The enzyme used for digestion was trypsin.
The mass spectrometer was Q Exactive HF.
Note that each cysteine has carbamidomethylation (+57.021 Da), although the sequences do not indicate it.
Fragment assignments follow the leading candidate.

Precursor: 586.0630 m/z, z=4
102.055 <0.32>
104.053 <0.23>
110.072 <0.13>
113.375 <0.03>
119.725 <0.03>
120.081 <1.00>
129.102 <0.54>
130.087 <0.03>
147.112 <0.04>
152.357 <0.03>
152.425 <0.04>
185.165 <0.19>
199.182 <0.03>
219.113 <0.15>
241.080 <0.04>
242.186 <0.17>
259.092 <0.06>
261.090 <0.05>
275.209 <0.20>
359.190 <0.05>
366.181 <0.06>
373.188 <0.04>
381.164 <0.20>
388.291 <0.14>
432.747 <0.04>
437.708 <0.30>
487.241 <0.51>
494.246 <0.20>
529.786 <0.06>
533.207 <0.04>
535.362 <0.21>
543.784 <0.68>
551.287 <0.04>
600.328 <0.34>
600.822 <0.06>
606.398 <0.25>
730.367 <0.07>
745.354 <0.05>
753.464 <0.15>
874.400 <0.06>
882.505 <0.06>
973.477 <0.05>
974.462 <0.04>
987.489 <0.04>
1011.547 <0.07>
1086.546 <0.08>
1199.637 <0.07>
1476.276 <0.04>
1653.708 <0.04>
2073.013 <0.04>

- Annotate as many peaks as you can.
  immonium E (102.055), immonium M (104.053), immonium H (110.072), immonium F (120.081), y1-18 (129.102), y1-17 (130.087), y1 (147.112), a2 (185.165), internal FA (219.113), internal EE-18 (241.080), internal LK (242.186), internal EE (259.092), internal ME (261.090), y2 (275.209), internal FAF (366.181), b6^2 (373.188), y3 (388.291), y7-18^2 (432.747), b8^2 (487.241), internal HEEH (533.207), y4 (535.362), b9^2 (543.784), b10^2 (600.328), y5 (606.398), b12^2 (730.367), b6 (745.354), y6 (753.464), y7 (882.505), b8 (973.477), y16-18^2 (987.489), y8 (1011.547), b9 (1086.546), b10 (1199.637)

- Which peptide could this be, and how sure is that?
  VLHEEHVELLMEEFAFLKK, high

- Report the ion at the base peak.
  m/z 120.081 is immonium F: the immonium ion of phenylalanine.

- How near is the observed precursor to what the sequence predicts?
  Theoretical m/z = 586.0620, thus error = +1.8 ppm.

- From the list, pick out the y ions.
  y1, y2, y3, y4, y5, y6, y7 and y8.